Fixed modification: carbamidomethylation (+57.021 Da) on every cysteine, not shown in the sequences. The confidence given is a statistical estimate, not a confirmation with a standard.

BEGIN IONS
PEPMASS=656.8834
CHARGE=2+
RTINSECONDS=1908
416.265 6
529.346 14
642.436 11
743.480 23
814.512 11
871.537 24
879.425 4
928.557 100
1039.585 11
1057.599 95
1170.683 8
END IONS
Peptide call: AAIEGGATIIQLR (prob. 0.99)
Error: +0.9 ppm
Backbone bonds with an ion: 9 of 12
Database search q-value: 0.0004
Order taken from the database: Q11-R13
Fragment annotation: 928.557 [y9] | 1057.599 [y10] | 871.537 [y8] | 743.480 [y6] | 529.346 [y4] | 642.436 [y5] | 1039.585 [y10-H2O] | 814.512 [y7] | 1170.683 [y11] | 416.265 [y3]

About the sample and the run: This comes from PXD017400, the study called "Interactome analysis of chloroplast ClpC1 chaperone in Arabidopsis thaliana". The sample was taken from Arabidopsis thaliana. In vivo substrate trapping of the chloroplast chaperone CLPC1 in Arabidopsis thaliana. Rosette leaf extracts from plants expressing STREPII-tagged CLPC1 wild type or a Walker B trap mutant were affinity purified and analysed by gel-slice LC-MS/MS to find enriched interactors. Sample details: material: rosette leaf, StrepTactin affinity eluate. The enzyme used for digestion was trypsin. What were the spectra measured on? Q Exactive.